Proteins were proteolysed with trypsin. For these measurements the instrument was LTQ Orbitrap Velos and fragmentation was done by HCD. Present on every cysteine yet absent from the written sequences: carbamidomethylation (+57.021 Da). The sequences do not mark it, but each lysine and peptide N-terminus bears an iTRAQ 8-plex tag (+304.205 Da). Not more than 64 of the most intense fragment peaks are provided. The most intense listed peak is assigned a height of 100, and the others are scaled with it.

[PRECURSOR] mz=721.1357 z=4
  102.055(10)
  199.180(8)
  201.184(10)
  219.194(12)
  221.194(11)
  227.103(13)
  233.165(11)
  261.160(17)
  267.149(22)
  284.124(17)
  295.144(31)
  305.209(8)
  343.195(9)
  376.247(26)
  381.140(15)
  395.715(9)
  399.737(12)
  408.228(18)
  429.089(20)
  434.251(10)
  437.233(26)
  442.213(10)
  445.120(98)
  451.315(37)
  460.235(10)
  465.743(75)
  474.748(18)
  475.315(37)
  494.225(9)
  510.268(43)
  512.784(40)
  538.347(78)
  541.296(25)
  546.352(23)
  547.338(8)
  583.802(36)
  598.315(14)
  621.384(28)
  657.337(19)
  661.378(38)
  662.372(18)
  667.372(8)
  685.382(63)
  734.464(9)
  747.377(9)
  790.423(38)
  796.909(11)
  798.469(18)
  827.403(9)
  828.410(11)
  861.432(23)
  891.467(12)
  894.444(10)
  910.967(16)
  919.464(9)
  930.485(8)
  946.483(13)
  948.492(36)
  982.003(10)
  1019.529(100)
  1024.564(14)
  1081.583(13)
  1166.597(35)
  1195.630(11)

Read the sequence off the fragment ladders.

At charge 4+, a precursor m/z of 721.1357 gives a neutral mass of 2880.514 Da.

y series | from C-terminus | start H2O + H+ (19.018):
y1 451.315: +432.297 = K(+304.21)
y2 538.347: +87.032 = S
y3 685.382: +147.035 = M(+15.99)
y4 798.469: +113.087 = L/I
y6 1024.564: +226.095 = a gap (could be E + P, in either order)
y7 1081.583: +57.019 = G
y8 1195.630: +114.047 = N
Interval from the last y ion to the full peptide (MH+): 1685.89 = an unassigned stretch

The b series goes from the N-terminus, and its starting value is a proton (1.007):
b1 376.247: +375.240 = A with the terminal +304.21
b2 475.315: +99.068 = V
b3 546.352: +71.037 = A
b4 661.378: +115.026 = tentatively D
b5 790.423: +129.045 = E
b6 891.467: +101.044 = T
b7 948.492: +57.025 = G
b8 1019.529: +71.037 = A
b9 1166.597: +147.068 = F

From b 1166.597, y 1195.630 and the neutral mass: 520.30 = an unassigned stretch

The steps fix AVA<gap 115.026>ETGAF<gap 520.30>NG<gap 226.095>LM[Oxidation]SK, where a mass stands for residues that they leave open. L = Leu or Ile.

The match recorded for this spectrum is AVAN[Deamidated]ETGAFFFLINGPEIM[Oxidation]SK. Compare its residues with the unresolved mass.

N[Deamidated] weighs 115.027, for the gap of 115.026.
FFLI weighs 520.305, for the gap of 520.30.
PE weighs 226.095, for the gap of 226.095.
Peptide mass: 2880.519 Da (calculated).

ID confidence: 0.98
Annotation: 451.315 [y1 +K] | 538.347 [y2 +S] | 685.382 [y3 +M[Oxidation]] | 343.195 [y3++] | 798.469 [y4 +I] | 399.737 [y4++] | 1024.564 [y6 +PE] | 512.784 [y6++] | 1081.583 [y7 +G] | 541.296 [y7++] | 1195.630 [y8 +N] | 598.315 [y8++] | 376.247 [b1 +A] | 475.315 [b2 +V] | 546.352 [b3 +A] | 661.378 [b4 +N[Deamidated]] | 790.423 [b5 +E] | 891.467 [b6 +T] | 948.492 [b7 +G] | 1019.529 [b8 +A] | 1166.597 [b9 +F] | 261.160 [y2-NH3++] | 621.384 [y3-CH4SO] | 667.372 [y3-H2O] | 734.464 [y4-CH4SO] | 930.485 [b7-H2O] | 227.103 [PE internal] | 267.149 [FF-CO internal] | 284.124 [GPE internal] | 295.144 [FF internal] | 408.228 [FFL internal] | 442.213 [FFF internal] | 102.055 [immonium E] | 305.209 [cleaved tag] | 662.372 [b4 isotope]